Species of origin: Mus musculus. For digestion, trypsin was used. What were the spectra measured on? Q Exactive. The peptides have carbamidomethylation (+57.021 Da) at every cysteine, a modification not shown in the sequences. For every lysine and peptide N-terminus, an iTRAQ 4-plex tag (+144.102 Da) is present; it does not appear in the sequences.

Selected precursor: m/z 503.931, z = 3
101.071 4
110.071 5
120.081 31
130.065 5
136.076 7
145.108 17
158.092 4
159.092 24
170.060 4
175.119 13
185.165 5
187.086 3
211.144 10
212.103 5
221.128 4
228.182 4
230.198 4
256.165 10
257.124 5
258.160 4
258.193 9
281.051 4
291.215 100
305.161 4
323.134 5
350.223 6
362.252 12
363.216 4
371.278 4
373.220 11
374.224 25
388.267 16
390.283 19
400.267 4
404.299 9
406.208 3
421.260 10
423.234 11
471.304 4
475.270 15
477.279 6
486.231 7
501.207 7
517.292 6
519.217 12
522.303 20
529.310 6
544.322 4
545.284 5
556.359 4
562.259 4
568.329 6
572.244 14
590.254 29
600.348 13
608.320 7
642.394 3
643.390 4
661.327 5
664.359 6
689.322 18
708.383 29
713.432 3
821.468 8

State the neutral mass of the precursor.
The neutral mass is 1508.771 Da, from (m/z − 1.00728) × 3.

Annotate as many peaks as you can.
120.081 imm F; 145.108 whole tag; 158.092 y(1)-NH3; 159.092 imm W; 175.119 y(1); 305.161 y(2)-NH3; 406.208 y(3)-NH3; 423.234 y(3); 501.207 b(4)-H2O; 519.217 b(4); 522.303 y(4); 562.259 a(5); 572.244 b(5)-H2O; 590.254 b(5); 661.327 a(6); 689.322 b(6); 708.383 y(5); 821.468 y(6)

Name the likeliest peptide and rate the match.
  DDGSAVIWVTFR (0.99)